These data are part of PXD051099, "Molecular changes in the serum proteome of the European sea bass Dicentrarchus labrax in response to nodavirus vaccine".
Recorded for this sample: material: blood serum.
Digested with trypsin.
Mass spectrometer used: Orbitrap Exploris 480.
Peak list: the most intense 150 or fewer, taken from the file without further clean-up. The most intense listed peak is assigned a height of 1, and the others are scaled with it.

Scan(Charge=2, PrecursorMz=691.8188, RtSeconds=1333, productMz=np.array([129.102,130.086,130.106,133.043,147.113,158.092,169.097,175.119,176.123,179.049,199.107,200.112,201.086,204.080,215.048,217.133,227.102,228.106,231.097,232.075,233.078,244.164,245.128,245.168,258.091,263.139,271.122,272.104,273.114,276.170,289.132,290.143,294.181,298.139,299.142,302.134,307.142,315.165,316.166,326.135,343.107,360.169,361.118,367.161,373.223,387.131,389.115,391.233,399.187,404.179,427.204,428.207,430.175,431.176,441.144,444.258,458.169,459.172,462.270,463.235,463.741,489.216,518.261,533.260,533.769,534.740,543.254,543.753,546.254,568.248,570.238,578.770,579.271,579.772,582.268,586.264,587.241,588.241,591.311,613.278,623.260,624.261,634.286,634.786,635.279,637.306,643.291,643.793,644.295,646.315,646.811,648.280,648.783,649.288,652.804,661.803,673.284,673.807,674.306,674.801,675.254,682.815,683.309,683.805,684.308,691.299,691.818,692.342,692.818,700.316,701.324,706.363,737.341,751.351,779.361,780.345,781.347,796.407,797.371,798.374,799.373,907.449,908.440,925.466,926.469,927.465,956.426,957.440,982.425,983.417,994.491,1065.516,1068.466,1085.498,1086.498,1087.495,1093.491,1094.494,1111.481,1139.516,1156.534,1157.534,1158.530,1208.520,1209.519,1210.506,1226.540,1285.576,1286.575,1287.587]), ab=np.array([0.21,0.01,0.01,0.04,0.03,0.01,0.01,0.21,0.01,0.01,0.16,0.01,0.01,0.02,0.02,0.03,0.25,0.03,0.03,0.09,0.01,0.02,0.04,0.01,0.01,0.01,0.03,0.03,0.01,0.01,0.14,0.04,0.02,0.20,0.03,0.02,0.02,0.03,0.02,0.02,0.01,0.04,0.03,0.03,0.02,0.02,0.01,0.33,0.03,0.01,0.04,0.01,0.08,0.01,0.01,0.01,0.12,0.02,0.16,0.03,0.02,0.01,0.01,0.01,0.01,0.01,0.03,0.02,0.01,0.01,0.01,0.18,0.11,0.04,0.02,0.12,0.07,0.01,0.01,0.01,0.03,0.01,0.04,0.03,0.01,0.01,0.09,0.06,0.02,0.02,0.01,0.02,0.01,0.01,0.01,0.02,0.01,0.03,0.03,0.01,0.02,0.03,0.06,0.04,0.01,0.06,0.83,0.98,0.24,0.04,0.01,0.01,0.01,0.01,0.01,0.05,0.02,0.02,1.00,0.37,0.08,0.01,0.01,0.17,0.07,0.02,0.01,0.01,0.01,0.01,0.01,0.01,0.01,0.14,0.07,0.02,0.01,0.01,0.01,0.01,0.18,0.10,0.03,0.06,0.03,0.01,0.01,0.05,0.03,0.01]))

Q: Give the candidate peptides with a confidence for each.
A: {"PEAC(cam)KPLC(cam)HDR": 0.99}

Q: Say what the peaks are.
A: imm C(cam) = 133.043, y1-17 = 158.092, y1 = 175.119, y1 M+1 = 176.123, a2 = 199.107, a2 M+1 = 200.112, int(EA) = 201.086, int(AC(cam)-28) = 204.080, b2 = 227.102, b2 M+1 = 228.106, int(AC(cam)) = 232.075, int(AC(cam)) M+1 = 233.078, int(C(cam)K) = 289.132, y2 = 290.143, b3 = 298.139, b3 M+1 = 299.142, int(EAC(cam)-18) = 343.107, int(AC(cam)K) = 360.169, int(EAC(cam)) = 361.118, y6(2+) = 399.187, y3 = 427.204, y3 M+1 = 428.207, a4 = 430.175, a4 M+1 = 431.176, b4 = 458.169, b4 M+1 = 459.172, y7(2+) = 463.235, y7(2+) M+1 = 463.741, y8-17(2+) = 534.740, y8(2+) = 543.254, y8(2+) M+1 = 543.753, y9(2+) = 578.770, y9(2+) M+1 = 579.271, y9(2+) M+2 = 579.772, b5 = 586.264, int(PLC(cam)HD) = 623.260, int(PLC(cam)HD) M+1 = 624.261, y10-18(2+) = 634.286, y10-18(2+) M+1 = 634.786, y10(2+) = 643.291, y10(2+) M+1 = 643.793, y10(2+) M+2 = 644.295, precursor-18(2+) = 682.815, precursor(2+) = 691.818, y5 = 700.316, y5 M+1 = 701.324, y6-17 = 780.345, y6-17 M+1 = 781.347, b7 = 796.407, y6 = 797.371, y6 M+1 = 798.374, y6 M+2 = 799.373, y7-18 = 907.449, y7-17 = 908.440, y7 = 925.466, y7 M+1 = 926.469, y7 M+2 = 927.465, b8 = 956.426, y8-17 = 1068.466, y8 = 1085.498, y8 M+1 = 1086.498, y8 M+2 = 1087.495, b9 = 1093.491, b9 M+1 = 1094.494, y9-17 = 1139.516, y9 = 1156.534, y9 M+1 = 1157.534, y9 M+2 = 1158.530, b10 = 1208.520, b10 M+1 = 1209.519, y10 = 1285.576, y10 M+1 = 1286.575, y10 M+2 = 1287.587

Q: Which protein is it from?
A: Cystatin fetuin-A-type domain-containing protein (ahsg1, A0A8P4FWC9), residues 212 to 222.